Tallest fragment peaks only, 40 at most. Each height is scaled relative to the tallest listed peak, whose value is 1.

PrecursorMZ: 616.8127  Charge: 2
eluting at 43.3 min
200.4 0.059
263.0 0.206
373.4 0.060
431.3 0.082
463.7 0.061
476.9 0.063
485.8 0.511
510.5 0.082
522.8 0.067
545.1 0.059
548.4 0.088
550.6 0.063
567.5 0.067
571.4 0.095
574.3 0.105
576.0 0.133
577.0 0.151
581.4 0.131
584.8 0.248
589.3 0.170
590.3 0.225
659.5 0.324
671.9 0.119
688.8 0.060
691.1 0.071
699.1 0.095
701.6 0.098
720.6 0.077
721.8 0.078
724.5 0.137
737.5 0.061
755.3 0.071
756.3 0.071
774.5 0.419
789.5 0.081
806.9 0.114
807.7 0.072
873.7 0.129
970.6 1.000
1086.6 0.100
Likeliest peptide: M[Oxidation]DPVDGTQLLK, probability 99%
Modifications: oxidation on M1
Molecular formula: C52H89N13O19S
Monoisotopic mass: 1231.6118 Da
Residues the ladder does not order: M1-D2, G6-Q8
Peaks accounted for: 263.0 b2, 373.4 y3, 431.3 a4, 476.9 y9-H2O^2, 485.8 y9^2, 574.3 b5, 659.5 y6, 774.5 y7, 873.7 y8, 970.6 y9, 1086.6 b10

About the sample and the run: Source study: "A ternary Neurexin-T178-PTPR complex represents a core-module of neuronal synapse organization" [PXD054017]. The study covers Mus musculus and Rattus norvegicus. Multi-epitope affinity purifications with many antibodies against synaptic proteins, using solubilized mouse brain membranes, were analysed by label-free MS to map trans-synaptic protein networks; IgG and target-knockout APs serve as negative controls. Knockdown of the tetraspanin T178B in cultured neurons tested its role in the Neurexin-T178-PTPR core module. Recorded for this sample: material: brain membrane fraction; treatment: affinity purification with anti-GRM4; method: Orbitrap Elite, CID top10. Enzyme used for proteolysis: trypsin. The data were collected using CID fragmentation. The fragment scans are low resolution (about ±0.5 m/z).